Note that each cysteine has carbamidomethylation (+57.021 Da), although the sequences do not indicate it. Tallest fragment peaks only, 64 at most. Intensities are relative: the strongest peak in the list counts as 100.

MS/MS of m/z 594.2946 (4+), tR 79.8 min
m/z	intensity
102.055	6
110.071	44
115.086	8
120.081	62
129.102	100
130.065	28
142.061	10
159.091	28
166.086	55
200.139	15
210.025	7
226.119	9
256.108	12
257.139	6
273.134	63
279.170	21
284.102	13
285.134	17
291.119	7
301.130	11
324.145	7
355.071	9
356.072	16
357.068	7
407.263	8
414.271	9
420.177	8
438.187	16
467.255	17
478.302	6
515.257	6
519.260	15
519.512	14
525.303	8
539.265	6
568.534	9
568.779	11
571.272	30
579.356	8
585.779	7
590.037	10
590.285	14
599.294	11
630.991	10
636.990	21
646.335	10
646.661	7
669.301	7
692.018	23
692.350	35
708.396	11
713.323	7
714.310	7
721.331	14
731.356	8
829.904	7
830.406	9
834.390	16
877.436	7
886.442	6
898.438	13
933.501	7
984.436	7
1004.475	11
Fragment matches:
  102.055 Imm-E
  110.071 Imm-H
  120.081 Imm-F
  159.091 Imm-W
  166.086 y1
  200.139 int. AK
  226.119 int. PQ
  257.139 int. HF-CO
  273.134 a2
  279.170 y2
  284.102 b2-NH3
  285.134 int. HF
  301.130 b2
  324.145 int. WH
  407.263 y3
  414.271 int. TAKL
  420.177 b3-H2O
  438.187 b3
  467.255 y8 2+
  478.302 y4
  515.257 int. DRKD
  519.260 y17 4+
  519.512 y17 4+ isotope
  579.356 y5
  590.037 precursor-NH3 4+
  590.285 precursor-NH3 4+ isotope
  646.335 y16 3+
  692.018 y17 3+
  692.350 y17 3+ isotope
  708.396 y6
  714.310 b5
  721.331 b11 2+
  886.442 y15-H2O 2+
  933.501 y8
  984.436 b16 2+
Peptide matches: {"NWHFEVNDRKDPQETAKLF": "confident"}
Elemental formula: C107H156N30O32
Calculated monoisotopic mass: 2373.1502 Da
Source protein: Major vault protein (MVP, Q14764)
Residues: 544-562
Protein's organism: Homo sapiens
Measured neutral mass: 2373.149 Da

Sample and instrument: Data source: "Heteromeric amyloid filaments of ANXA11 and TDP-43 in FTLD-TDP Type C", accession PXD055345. In terms of species, the sample is from Homo sapiens. Experimental condition: material: prefrontal cortex, sarkosyl-insoluble filament extract; clinical group: FTLD-TDP type C; extract: sarkosyl-insoluble, chymotrypsin digest; fraction: 1. Cleavage enzyme: chymotrypsin. Run on Q Exactive Plus, fragmented with HCD.